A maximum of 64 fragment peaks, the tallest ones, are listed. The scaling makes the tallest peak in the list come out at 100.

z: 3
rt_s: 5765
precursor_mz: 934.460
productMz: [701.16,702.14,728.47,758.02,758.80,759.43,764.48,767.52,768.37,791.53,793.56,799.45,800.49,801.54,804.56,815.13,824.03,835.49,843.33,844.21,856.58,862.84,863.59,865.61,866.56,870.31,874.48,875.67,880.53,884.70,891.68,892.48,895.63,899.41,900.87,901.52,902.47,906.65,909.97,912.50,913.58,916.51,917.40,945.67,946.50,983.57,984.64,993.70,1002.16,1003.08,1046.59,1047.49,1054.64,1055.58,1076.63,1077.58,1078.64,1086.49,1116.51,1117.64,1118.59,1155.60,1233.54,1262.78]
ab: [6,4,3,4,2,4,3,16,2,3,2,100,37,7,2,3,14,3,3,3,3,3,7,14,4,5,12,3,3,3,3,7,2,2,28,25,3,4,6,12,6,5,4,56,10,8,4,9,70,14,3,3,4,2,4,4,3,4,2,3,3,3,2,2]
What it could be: {"[+304.2071]-ANC[+47.9847]SDNEFTQALTAAIPPESLTR": "35%"}
Observed mass: 2800.358 Da
What each peak is: {"y7": 799.45, "b16²⁺": 1002.16, "b15²⁺": 945.67, "y7 iso1": 800.49, "b14-H2O²⁺": 900.87, "b11²⁺": 767.52, "b12²⁺": 824.03, "b13-H2O²⁺": 865.61, "b13²⁺": 874.48, "y8": 912.50, "y9": 983.57, "y8 iso1": 913.58, "y9 iso1": 984.64, "y10": 1054.64, "b7": 1086.49, "b5": 843.33, "b4": 728.47, "y11": 1155.60, "y10 iso1": 1055.58, "b8": 1233.54}

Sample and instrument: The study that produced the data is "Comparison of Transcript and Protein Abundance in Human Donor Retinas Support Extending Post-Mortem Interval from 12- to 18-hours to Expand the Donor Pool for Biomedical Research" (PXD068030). The origin of the sample is Homo sapiens. Recorded for this sample: material: retina (macular punch inferior to fovea); mixed in multiplex: post-mortem interval 12 h and 18 h, 7 donors; fraction: high pH fraction 23% acetonitrile. The protease here was trypsin. Note that the data were acquired on Orbitrap Eclipse with CID fragmentation. MS2 resolution: low (0.5 m/z tolerance).